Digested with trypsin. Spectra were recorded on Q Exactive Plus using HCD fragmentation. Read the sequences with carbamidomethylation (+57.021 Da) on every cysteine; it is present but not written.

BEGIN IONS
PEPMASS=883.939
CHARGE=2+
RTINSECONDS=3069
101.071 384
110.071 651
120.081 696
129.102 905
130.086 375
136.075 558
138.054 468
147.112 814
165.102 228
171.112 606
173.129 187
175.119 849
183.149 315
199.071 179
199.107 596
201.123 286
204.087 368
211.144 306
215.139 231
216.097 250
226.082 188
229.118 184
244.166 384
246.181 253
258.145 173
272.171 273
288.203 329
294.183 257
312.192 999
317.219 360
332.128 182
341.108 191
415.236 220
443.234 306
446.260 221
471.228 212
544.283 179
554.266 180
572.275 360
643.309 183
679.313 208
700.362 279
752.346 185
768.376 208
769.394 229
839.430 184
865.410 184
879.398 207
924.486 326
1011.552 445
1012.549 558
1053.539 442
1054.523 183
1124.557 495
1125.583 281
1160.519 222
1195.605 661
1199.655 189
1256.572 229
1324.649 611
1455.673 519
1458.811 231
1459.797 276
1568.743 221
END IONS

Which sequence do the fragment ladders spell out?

Since the precursor at m/z 883.939 has charge 2+, its neutral mass is 1765.863 Da.

The y ions, taken from the C-terminus, build up from water plus a proton (19.018):
y1 147.112: +128.094 = K
y2 246.181: +99.069 = V
y3 317.219: +71.038 = A
y4 446.260: +129.041 = E
y? 924.486: +478.226 = residues left unassigned
y? 1053.539: +129.053 = E
y? 1124.557: +71.018 = A
y? 1195.605: +71.048 = A
y? 1324.649: +129.044 = E
y? 1455.673: +131.024 = M
The last y ion falls 311.20 short of MH+, which corresponds to residues left unassigned

b ions in order from the N-terminus, measured from a proton (1.007):
b2 199.107: +198.100 = a gap that may be P + T (this step gives no order)
b3 312.192: +113.085 = L/I
b4 443.234: +131.042 = M
b5 572.275: +129.041 = E
b6 643.309: +71.034 = A

These singly charged ions give only part of the sequence: <198.100>LMEAAE<478.226>EAVK. I and L are not distinguished.

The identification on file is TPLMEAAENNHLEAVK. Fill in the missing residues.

198.100 Da is TP, whose residues add up to 198.100.
478.226 Da is NNHL, whose residues add up to 478.229.
The peptide's calculated mass is 1765.867 Da.

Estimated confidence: 99%
Explained peaks: {"b_3": 312.192, "y_1-H2O": 129.102, "y_1": 147.112, "y_11": 1195.605, "immonium H": 110.071, "y_12": 1324.649, "a_2": 171.112, "b_2": 199.107, "y_13": 1455.673, "y_10": 1124.557, "y_9": 1053.539, "y_1-NH3": 130.086, "y_3": 317.219, "b_5": 572.275, "y_8": 924.486, "PL-CO internal": 183.149, "b_4": 443.234, "PL internal": 211.144, "b_3-H2O": 294.183, "y_2": 246.181, "y_4": 446.260, "a_4": 415.236, "PLME internal": 471.228, "b_14-H2O^2+": 752.346, "b_6": 643.309, "MEA internal": 332.128, "b_5-H2O": 554.266, "a_5": 544.283}